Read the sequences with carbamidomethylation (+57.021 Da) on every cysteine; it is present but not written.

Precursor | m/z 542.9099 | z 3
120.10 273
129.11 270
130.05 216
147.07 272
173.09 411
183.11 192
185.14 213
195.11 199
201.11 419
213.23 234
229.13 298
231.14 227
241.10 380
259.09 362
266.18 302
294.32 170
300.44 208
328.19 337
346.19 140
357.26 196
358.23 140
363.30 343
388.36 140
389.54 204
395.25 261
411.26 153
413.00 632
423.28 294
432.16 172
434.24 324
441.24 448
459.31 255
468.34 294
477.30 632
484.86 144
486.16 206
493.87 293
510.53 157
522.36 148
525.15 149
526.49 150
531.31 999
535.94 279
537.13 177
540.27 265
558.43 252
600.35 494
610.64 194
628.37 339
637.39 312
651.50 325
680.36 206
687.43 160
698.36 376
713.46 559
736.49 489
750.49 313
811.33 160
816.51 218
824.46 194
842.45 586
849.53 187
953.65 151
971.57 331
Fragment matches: y1-H2O (129.11), y1 (147.07), a2 (231.14), b2-H2O (241.10), b2 (259.09), y5^2 (266.18), b3 (346.19), y7-H3PO4^2 (357.26), y3 (363.30), y4 (434.24), b4-H2O (441.24), b4 (459.31), p-H3PO4^3 (510.53), y5 (531.31), b5 (558.43), y6-H3PO4 (600.35), b6 (687.43), y6 (698.36), y7 (811.33), b7 (816.51)
Proposed peptide: EESLVEELS[Phospho]PASEK (confidence 99%)
PTMs: phosphorylation on S9 | Elemental formula: C65H108N15O31P | Theoretical neutral mass: 1625.7073 Da | Share of listed intensity explained: 34% | Backbone bonds with an ion: 11 of 13 | Source protein: Bcl-2-like protein 13 (BCL2L13, Q9BXK5) | Protein positions: 418-431 | Protein's organism: Homo sapiens | Observed mass: 1625.708 Da | Order not fixed by the main ion series: S12-E13

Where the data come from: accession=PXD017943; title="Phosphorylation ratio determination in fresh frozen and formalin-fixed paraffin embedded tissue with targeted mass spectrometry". The sample derives from Homo sapiens. Sample details: material: formalin-fixed paraffin-embedded brain tissue; clinical group: glioblastoma multiforme. Spectra were acquired on Orbitrap Fusion Lumos. The fragment scans are low resolution (about ±0.5 m/z).